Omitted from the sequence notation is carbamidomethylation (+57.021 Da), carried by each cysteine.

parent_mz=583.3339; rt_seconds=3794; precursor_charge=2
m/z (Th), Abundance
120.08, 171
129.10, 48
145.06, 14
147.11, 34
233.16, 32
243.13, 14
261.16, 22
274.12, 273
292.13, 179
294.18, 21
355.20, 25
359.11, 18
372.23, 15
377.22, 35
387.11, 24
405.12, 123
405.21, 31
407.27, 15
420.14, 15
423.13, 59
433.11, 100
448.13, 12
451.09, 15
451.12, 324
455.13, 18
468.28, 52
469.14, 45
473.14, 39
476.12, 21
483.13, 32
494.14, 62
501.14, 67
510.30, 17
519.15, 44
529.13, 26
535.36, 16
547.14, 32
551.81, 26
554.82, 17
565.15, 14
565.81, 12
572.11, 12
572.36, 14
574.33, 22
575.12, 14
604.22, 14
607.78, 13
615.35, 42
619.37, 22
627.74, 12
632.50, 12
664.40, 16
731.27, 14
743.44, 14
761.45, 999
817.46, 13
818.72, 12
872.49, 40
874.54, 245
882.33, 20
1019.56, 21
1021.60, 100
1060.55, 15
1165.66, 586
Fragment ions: 120.08 imm(F); 129.10 y1-H2O+; 145.06 b2+; 147.11 y1+; 233.16 int FL-CO; 261.16 int FL; 274.12 b3-H2O+; 292.13 b3+; 294.18 y2+; 355.20 int PEK; 372.23 y6-H2O++; 377.22 a4+; 405.21 b4+; 407.27 y3+; 468.28 int LPEK; 535.36 y4+; 554.82 y9++; 574.33 prec-H2O++; 615.35 int PEKLF; 664.40 y5+; 743.44 y6-H2O+; 761.45 y6+; 872.49 b8+; 874.54 y7+; 1019.56 b9+; 1021.60 y8+; 1165.66 prec+
Match: GSFLPEKLFK, firm
Elemental formula: C57H88N12O14; Intensity explained: 70%; Source protein: Microtubule-actin cross-linking factor 1, isoforms 1/2/3/4/5 (MACF1, Q9UPN3); Protein positions: 3273-3282; Observed mass: 1164.653 Da

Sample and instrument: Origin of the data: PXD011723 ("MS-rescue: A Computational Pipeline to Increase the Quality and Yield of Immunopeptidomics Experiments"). Organism(s): Homo sapiens. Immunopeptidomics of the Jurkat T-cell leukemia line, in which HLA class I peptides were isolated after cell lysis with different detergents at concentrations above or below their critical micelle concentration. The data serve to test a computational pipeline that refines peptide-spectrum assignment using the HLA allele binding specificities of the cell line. The samples were not digested with a protease. MS/MS acquired on Orbitrap Fusion Lumos.